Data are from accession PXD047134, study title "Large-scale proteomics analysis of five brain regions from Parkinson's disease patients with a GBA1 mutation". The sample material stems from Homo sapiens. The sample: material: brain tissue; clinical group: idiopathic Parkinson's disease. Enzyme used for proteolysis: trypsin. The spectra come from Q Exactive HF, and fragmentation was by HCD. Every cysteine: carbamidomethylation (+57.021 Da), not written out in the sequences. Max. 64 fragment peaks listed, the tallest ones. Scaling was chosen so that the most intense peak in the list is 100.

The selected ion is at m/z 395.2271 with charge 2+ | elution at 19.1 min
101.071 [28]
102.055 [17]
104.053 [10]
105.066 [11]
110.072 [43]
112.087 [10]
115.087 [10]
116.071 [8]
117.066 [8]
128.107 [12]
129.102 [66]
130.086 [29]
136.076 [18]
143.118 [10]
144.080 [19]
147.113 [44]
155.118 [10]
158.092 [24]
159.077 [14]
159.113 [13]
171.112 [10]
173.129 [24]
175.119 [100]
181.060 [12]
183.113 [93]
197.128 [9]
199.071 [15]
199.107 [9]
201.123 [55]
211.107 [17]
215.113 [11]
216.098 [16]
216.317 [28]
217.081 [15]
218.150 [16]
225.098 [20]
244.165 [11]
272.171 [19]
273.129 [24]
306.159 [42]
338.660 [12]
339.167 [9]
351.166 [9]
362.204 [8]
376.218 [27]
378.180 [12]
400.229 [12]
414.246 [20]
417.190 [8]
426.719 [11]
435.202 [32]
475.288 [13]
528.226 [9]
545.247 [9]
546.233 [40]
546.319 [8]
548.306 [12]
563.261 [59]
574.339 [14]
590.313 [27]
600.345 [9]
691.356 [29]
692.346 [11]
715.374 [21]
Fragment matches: 147.113 = y1 +K; 218.150 = y2 +A; 475.288 = y5 +SVA; 590.313 = y6 +D; 129.102 = y1-H2O; 130.086 = y1-NH3; 201.123 = y2-NH3; 183.113 = b2-NH3
Peptide candidates:
1) KADSVAAK (confidence 80%)
Observed mass: 788.440 Da